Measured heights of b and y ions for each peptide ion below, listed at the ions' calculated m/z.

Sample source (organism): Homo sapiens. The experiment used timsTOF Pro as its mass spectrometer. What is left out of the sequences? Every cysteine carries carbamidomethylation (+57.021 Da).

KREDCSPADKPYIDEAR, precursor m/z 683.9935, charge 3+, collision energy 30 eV
  863.426:999 [y7]
  490.226:393 [y4]
  818.867:354 [y14²⁺]
  603.310:331 [y5]
  530.230:322 [b9²⁺]
  689.304:296 [b5]
  637.822:293 [y11²⁺]
  991.521:287 [y8]
  594.277:284 [b10²⁺]
  776.336:270 [b6]
  944.425:240 [b8]
  414.246:234 [b3]
  780.877:182 [b13²⁺]
  1059.452:167 [b9]
  375.199:164 [y3]
  529.273:94 [b4]
  766.373:70 [y6]
  1187.547:67 [b10]

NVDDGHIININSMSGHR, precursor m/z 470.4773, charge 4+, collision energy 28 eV
  674.304:999 [y6]
  788.347:840 [y7]
  369.199:708 [y3]
  456.231:675 [y4]
  864.421:417 [b8]
  978.464:357 [b9]
  833.392:324 [y15²⁺]
  638.253:311 [b6]
  587.272:146 [y5]

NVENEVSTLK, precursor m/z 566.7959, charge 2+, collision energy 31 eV
  586.247:999 [b5]
  448.277:901 [y4]
  1018.542:901 [y9]
  919.473:631 [y8]
  361.245:442 [y3]
  790.430:393 [y7]
  547.345:369 [y5]
  676.388:287 [y6]

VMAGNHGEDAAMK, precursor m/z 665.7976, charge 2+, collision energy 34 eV
  1184.482:999 [b12]
  349.190:980 [y3]
  721.319:840 [y7]
  1100.479:803 [y11]
  796.341:588 [b8]
  858.377:570 [y8]
  972.420:570 [y9]
  1053.442:560 [b11]
  911.368:205 [b9]

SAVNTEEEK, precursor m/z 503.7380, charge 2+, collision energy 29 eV
  919.437:999 [y8]
  405.198:814 [y3]
  848.400:803 [y7]
  276.155:624 [y2]
  749.331:508 [y6]
  635.288:468 [y5]
  731.321:439 [b7]
  534.241:266 [y4]

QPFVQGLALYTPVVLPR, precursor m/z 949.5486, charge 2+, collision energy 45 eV
  944.556:999 [y8]
  680.445:755 [y6]
  1057.641:619 [y9]
  1128.678:507 [y10]
  1298.783:468 [y12]
  657.336:460 [b6]
  770.420:456 [b7]
  272.172:436 [y2]
  484.324:416 [y4]
  841.457:376 [b8]
  226.119:368 [b2]
  385.256:360 [y3]
  781.493:336 [y7]
  1117.604:312 [b10]
  472.255:308 [b4]
  954.541:304 [b9]
  1525.910:292 [y14]
  1426.842:284 [y13]
  1241.762:260 [y11]
  600.314:224 [b5]
  373.187:188 [b3]
  1672.979:148 [y15]

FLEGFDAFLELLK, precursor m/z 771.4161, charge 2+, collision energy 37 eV
  1281.672:999 [y11]
  948.540:609 [y8]
  594.292:566 [b5]
  373.281:500 [y3]
  762.476:469 [y6]
  833.513:372 [y7]
  615.408:347 [y5]
  1152.630:347 [y10]
  1095.609:219 [y9]
  927.425:61 [b8]

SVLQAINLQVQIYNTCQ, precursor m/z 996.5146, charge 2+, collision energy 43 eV
  307.107:999 [y2]
  726.414:888 [b7]
  685.261:870 [y5]
  967.557:833 [b9]
  1066.625:629 [b10]
  408.155:620 [y3]
  926.404:574 [y7]
  1153.531:574 [y9]
  798.345:518 [y6]
  1307.768:518 [b12]
  839.499:444 [b8]
  499.287:389 [b5]

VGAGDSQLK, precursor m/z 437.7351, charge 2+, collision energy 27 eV
  400.183:999 [b5]
  647.336:999 [y6]
  775.394:541 [y8]
  475.287:522 [y4]
  718.373:395 [y7]
  590.314:344 [y5]

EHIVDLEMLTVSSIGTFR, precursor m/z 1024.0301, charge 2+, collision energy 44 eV
  380.193:999 [b3]
  1080.539:904 [b9]
  707.372:856 [b6]
  680.373:638 [y6]
  836.415:619 [b7]
  594.288:361 [b5]